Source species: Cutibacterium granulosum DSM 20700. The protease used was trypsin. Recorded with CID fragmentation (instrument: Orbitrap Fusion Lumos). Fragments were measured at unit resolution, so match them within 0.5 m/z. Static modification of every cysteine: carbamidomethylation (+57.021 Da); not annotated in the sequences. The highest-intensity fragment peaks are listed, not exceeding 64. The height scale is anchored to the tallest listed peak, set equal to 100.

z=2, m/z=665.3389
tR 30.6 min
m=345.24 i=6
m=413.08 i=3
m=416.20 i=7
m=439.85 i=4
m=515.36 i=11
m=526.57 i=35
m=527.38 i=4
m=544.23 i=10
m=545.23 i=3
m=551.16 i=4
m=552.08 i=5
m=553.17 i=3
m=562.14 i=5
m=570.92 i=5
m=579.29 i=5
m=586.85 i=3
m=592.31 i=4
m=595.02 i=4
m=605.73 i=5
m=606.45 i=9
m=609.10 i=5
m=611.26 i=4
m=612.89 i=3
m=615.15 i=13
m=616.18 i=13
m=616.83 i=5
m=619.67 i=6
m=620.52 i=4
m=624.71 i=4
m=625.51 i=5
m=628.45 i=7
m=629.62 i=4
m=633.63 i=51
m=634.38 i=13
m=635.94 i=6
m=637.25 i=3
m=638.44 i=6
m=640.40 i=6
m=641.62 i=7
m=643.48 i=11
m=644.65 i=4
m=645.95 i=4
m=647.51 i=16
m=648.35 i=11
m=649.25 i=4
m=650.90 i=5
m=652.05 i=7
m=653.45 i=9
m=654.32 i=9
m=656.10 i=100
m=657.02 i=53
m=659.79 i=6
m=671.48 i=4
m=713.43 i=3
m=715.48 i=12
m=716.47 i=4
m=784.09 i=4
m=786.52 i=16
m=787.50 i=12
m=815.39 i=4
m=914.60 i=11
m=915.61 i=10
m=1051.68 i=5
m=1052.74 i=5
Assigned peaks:
  345.24 y3
  416.20 b3
  515.36 y5
  526.57 y10 2+
  544.23 b4
  545.23 b4 isotope
  615.15 b5
  628.45 y6
  656.10 precursor-H2O 2+
  715.48 y7
  716.47 y7 isotope
  786.52 y8
  815.39 b7
  914.60 y9
  1051.68 y10
Putative peptide: M(ox)MHQASIGLGIR
Conf.: likely, 70%
Other possibilities: MM(ox)HQASIGLGIR (long shot, 15%)
Organism: Cutibacterium granulosum